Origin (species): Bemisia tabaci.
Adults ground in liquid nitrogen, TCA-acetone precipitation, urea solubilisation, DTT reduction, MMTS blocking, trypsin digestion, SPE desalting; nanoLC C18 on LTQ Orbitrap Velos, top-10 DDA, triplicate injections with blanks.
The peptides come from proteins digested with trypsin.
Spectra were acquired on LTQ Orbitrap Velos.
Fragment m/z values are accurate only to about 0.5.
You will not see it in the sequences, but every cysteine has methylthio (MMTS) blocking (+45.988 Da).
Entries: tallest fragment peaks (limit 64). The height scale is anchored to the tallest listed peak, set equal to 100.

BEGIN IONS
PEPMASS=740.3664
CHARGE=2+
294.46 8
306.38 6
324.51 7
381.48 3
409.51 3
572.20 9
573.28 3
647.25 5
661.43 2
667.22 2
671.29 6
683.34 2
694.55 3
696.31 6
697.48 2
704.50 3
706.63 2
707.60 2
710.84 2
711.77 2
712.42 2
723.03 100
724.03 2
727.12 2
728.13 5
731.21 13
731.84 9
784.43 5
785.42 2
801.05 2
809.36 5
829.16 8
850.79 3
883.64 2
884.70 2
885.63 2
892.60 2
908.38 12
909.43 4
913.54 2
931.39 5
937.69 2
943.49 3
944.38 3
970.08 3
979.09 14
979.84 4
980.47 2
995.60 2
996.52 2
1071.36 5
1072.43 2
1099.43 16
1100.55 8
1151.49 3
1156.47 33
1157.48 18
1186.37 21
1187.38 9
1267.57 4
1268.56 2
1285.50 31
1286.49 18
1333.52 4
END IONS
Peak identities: 572.20 = y(4)+, 671.29 = y(5)+, 784.43 = y(6)+, 931.39 = y(7)+, 1099.43 = y(9)+, 1156.47 = y(10)+, 1285.50 = y(11)+, 696.31 = b(7)+, 809.36 = b(8)+, 908.38 = b(9)+, 1071.36 = b(10)+, 1186.37 = b(11)+, 1333.52 = b(12)+, 913.54 = y(7)-H2O+, 1267.57 = y(11)-H2O+, 731.21 = precursor-H2O++, 573.28 = y(4)+ iso1, 697.48 = b(7)+ iso1, 785.42 = y(6)+ iso1, 909.43 = b(9)+ iso1, 1072.43 = b(10)+ iso1, 1100.55 = y(9)+ iso1, 1157.48 = y(10)+ iso1, 1187.38 = b(11)+ iso1, 1286.49 = y(11)+ iso1
Best match: GHEGPAFLVYDFK
P(correct): 99%
Formula: C71H98N16O19
Mass error: -0.8 ppm
Bonds covered: 10 of 12
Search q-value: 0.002
Protein: Cytochrome c oxidase subunit 4 (BEMITA_LOCUS8931, A0A9P0AEP5)
Specificity: one end was not made by the enzyme